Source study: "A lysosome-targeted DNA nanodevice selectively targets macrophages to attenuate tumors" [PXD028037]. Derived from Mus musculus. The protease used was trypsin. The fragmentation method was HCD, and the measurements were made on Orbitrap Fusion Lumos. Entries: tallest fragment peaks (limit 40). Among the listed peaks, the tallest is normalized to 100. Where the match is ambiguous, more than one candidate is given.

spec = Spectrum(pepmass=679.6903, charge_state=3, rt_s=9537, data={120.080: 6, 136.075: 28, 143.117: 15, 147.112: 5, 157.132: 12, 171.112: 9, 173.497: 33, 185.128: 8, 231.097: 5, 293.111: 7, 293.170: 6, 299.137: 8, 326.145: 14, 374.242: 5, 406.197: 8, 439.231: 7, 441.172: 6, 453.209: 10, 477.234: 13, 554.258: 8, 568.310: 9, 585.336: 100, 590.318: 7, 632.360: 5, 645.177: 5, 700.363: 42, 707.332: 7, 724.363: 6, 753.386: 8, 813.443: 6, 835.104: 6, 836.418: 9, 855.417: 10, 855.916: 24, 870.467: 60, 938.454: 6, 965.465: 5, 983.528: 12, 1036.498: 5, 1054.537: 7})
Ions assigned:
147.112 → y1+ +K
374.242 → y3+ +NI
585.336 → y5+ +PN
293.170 → y5++
700.363 → y6+ +D
813.443 → y7+ +I
870.467 → y8+ +G
724.363 → y13++
185.128 → b2+ +LA
477.234 → b4+ +YE
590.318 → b5+ +L
753.386 → b6+ +Y
568.310 → y5-NH3+
836.418 → b7-H2O+
965.465 → b8-H2O+
1036.498 → b9-H2O+
157.132 → a2+
143.117 → internal LG-CO
171.112 → internal LG
231.097 → internal TE
293.111 → internal YE
326.145 → internal PNN
406.197 → internal YEL
439.231 → internal PNNI
441.172 → internal DPNN
136.075 → Imm-Y
Proposed peptide: LAYELYTEALGIDPNNIK
Match confidence: 99%
Calculated monoisotopic mass: 2036.0466 Da
Error: +1.2 ppm
Protein: DnaJ homolog subfamily C member 7 (Dnajc7, Q9QYI3)
Measured neutral mass: 2036.049 Da
Residues whose order the peaks leave open: L1-A2, Y3-E4, T7-L10, P14-N15, N16-I17